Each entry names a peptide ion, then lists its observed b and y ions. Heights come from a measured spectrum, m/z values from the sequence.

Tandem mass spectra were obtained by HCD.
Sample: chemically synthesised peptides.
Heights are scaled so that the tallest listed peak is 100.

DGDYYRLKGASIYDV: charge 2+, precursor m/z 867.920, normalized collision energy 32
118.086 6 y(1)
173.056 21 b(2)
233.113 47 y(2)
288.083 82 b(3)
396.177 35 y(3)
451.146 18 b(4)
506.248 6 b(8)(2+)
509.261 4 y(4)
534.759 10 b(9)(2+)
570.278 11 b(10)(2+)
596.293 5 y(5)
613.794 24 b(11)(2+)
670.336 25 b(12)(2+)
751.867 23 b(13)(2+)
770.310 48 b(6)
809.381 100 b(14)(2+)
810.407 21 y(14)(2+)
852.446 12 y(8)
883.394 37 b(7)
1011.489 80 b(8)
1068.511 16 b(9)
1121.631 9 y(10)
1139.548 41 b(10)
1226.580 26 b(11)
1284.695 7 y(11)
1339.664 35 b(12)
1502.727 5 b(13)

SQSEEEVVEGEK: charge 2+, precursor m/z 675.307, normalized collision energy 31
147.113 9 y(1)
216.098 95 b(2)
276.155 2 y(2)
303.130 15 b(3)
333.177 31 y(3)
432.173 3 b(4)
462.219 35 y(4)
561.288 33 y(5)
660.356 22 y(6)
690.258 2 b(6)
789.399 25 y(7)
918.441 34 y(8)
1047.484 25 y(9)
1134.516 100 y(10)

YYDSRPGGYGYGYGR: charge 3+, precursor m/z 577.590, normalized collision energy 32
175.119 3 y(1)
327.134 3 b(2)
452.225 9 y(4)
523.738 4 y(10)(2+)
601.789 2 y(11)(2+)
615.289 2 y(5)
645.305 73 y(12)(2+)
672.310 7 y(6)
685.294 1 b(5)
702.818 100 y(13)(2+)
784.350 58 y(14)(2+)
896.390 2 b(8)
949.416 1 y(9)
1046.469 11 y(10)
1116.474 2 b(10)

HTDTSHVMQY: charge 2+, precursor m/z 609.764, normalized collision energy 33
182.081 15 y(1)
239.114 16 b(2)
310.140 14 y(2)
340.143 100 b(6)(2+)
354.141 5 b(3)
389.678 62 b(7)(2+)
441.180 14 y(3)
455.188 24 b(4)
519.227 7 b(9)(2+)
540.249 11 y(4)
542.221 25 b(5)
677.308 5 y(5)
679.279 47 b(6)
764.340 2 y(6)
778.348 26 b(7)
865.387 2 y(7)
909.388 14 b(8)
980.414 4 y(8)
1037.447 1 b(9)
1081.462 5 y(9)